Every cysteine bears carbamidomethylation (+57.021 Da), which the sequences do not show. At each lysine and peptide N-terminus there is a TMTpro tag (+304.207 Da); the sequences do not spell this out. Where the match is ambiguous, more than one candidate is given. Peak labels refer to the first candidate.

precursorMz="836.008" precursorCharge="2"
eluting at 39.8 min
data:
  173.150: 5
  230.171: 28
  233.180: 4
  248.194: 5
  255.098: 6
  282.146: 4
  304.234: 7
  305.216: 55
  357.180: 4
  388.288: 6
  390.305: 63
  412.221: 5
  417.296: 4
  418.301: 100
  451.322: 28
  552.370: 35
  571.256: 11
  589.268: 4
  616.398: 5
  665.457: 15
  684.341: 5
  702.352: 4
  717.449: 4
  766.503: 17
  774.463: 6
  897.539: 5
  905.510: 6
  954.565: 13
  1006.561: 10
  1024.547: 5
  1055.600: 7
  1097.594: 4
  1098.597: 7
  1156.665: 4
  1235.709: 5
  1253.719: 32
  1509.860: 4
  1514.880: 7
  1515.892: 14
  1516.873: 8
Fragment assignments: [(451.32, "y1+ +K"), (552.37, "y2+ +T"), (665.46, "y3+ +I"), (766.50, "y4+ +T"), (897.54, "y5+ +M"), (954.57, "y6+ +G"), (1055.60, "y7+ +T"), (1156.67, "y8+ +T"), (1253.72, "y9+ +P"), (418.30, "b1+ +L"), (616.40, "b3+ +PT"), (717.45, "b4+ +T"), (774.46, "b5+ +G"), (905.51, "b6+ +M"), (1006.56, "b7+ +T"), (1235.71, "y9-H2O+"), (390.31, "a1+"), (357.18, "internal PTTG"), (589.27, "internal PTTGMT"), (305.22, "whole tag")]
Best hit: LPTTGMTITK
Reliability: 0.99
Modifications: only the fixed ones | Molecular formula: C62[13C]14H133N13[15N]4O21S | Share of listed intensity explained: 75% | Bonds covered: 9 of 9 | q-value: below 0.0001 | Protein's organism: Mus musculus | Order taken from the database: none

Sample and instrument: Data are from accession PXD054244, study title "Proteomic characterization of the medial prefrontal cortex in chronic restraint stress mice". The sample derives from Mus musculus. Experimental condition: material: medial prefrontal cortex. Digest: trypsin. For these measurements the instrument was Orbitrap Fusion Lumos.